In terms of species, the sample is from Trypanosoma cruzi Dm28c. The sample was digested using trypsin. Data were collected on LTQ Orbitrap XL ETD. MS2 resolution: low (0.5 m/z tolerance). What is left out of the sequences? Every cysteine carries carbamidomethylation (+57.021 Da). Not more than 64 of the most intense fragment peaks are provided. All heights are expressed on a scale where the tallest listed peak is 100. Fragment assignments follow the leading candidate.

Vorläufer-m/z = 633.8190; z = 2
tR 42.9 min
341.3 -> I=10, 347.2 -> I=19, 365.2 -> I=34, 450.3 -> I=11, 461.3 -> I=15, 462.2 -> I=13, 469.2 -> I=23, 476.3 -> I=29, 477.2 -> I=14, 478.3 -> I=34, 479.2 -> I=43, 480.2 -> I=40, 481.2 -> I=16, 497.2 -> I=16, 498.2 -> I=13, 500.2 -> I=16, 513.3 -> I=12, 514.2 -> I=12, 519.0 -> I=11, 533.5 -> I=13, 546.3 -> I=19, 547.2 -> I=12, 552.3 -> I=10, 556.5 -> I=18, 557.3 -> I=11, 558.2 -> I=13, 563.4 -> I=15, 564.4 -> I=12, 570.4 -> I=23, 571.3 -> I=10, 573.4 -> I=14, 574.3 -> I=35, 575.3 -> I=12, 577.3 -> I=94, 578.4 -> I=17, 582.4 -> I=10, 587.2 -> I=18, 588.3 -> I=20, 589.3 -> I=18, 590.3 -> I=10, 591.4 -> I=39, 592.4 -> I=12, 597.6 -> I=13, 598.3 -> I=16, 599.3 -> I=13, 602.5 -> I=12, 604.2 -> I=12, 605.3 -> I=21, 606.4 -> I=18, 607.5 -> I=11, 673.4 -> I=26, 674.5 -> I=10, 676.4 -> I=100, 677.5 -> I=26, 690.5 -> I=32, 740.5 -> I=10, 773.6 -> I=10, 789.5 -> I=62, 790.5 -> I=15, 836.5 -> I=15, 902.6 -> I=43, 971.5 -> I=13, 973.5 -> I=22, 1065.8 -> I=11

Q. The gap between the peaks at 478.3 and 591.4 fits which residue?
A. The gap equals 113.1 and corresponds to leucine or isoleucine (L/I), which has a residue mass of 113.1.

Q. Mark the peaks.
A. 476.3 y4; 577.3 y5 +T; 676.4 y6 +V; 789.5 y7 +L; 902.6 y8 +L; 1065.8 y9 +Y; 533.5 y9^2; 365.2 b3 +SNY; 478.3 b4 +L; 591.4 b5 +L; 690.5 b6 +V; 461.3 b4-17; 573.4 b5-18; 574.3 b5-17; 673.4 b6-17; 450.3 a4; 347.2 y3 or b3-18; 575.3 b5-17 13C; 578.4 y5 13C; 592.4 b5 13C; 674.5 b6-17 13C; 677.5 y6 13C; 790.5 y7 13C

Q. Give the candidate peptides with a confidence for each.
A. SNYLLVTEDGR
Posterior probability: 0.99
Also possible: none found

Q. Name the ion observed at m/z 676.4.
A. m/z 676.4 = y6; the last 6 residues (VTEDGR), charge 1+.

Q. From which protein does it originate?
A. Aminotransferase class IV (TCDM_04704, V5B0F3), residues 331 to 341.